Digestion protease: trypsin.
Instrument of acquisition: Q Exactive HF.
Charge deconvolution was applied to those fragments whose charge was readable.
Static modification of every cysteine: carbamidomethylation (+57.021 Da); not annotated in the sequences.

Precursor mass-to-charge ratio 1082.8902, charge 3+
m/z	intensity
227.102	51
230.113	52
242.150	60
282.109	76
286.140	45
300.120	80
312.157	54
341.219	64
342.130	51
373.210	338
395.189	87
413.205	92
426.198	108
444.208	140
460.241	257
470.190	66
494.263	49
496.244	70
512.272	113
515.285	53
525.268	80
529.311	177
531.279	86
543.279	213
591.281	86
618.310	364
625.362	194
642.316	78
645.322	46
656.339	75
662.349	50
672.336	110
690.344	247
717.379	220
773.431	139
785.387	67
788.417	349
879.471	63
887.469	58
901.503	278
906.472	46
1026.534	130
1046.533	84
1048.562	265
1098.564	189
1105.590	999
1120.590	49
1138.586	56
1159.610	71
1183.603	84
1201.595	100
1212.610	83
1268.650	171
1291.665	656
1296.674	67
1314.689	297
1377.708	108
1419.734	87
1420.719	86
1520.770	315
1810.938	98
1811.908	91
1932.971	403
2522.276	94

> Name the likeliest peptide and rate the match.
SDGLAVFPVDTVLPDSITQWGFLAVSASPEK, confident

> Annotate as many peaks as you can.
227.102  int PE
230.113  int TQ
242.150  int GLA
282.109  int PDS-H2O
286.140  int DGL
300.120  int PDS
312.157  int PVD
341.219  int GLAV
373.210  y3
413.205  int PVDT
426.198  b5-H2O
444.208  b5
460.241  y4
512.272  int PVDTV
515.285  a6
525.268  b6-H2O
531.279  y5
543.279  b6
618.310  y6
662.349  a7
672.336  b7-H2O
690.344  b7
717.379  y7
788.417  y8
901.503  y9
1048.562  y10
1105.590  y11
1183.603  b12-H2O
1201.595  b12
1291.665  y12
1296.674  b13-H2O
1314.689  b13
1419.734  y13
1520.770  y14
1932.971  y18

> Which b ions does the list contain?
b5, b6, b7, b12 and b13.

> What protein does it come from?
Complement component c3b, tandem duplicate 2 isoform X1 (c3b.2, A0A8M3AN56), residues 867 to 897 (shared; other genes: 1).